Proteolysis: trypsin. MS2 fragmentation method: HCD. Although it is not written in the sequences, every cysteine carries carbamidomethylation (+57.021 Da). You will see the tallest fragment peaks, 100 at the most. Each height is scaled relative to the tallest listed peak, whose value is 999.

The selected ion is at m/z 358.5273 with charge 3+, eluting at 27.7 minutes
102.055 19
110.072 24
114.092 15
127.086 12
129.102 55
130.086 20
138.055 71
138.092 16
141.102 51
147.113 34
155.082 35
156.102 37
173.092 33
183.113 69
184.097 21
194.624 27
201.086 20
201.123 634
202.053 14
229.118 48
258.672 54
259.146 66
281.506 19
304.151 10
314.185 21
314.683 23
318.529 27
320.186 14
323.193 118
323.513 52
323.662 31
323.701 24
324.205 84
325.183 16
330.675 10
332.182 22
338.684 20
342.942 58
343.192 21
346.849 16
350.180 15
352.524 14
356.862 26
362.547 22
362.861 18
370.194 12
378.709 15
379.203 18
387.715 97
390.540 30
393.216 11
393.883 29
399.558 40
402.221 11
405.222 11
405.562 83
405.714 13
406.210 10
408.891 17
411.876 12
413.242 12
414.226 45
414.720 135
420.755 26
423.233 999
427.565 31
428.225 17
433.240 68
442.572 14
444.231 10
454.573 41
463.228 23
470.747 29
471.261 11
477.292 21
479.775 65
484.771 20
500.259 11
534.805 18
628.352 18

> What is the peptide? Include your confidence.
DLAEERRGK
How sure: almost certain, 99%

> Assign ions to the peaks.
423.233 = y7++, 201.123 = a2, 414.720 = y7-NH3++, 323.193 = y5++, 387.715 = y6++, 479.775 = y8++, 129.102 = y1-H2O, 258.672 = y4++, 229.118 = b2, 414.226 = y7-H2O++, 147.113 = y1, 173.092 = internal-AE-CO, 314.683 = y5-NH3++, 314.185 = y5-H2O++, 201.086 = internal-AE, 130.086 = y1-NH3, 102.055 = imm(E), 379.203 = y6-NH3++, 628.352 = y5-NH3, 378.709 = y6-H2O++, 320.186 = y8+++, 352.524 = precursor-H2O+++, 471.261 = y8-NH3++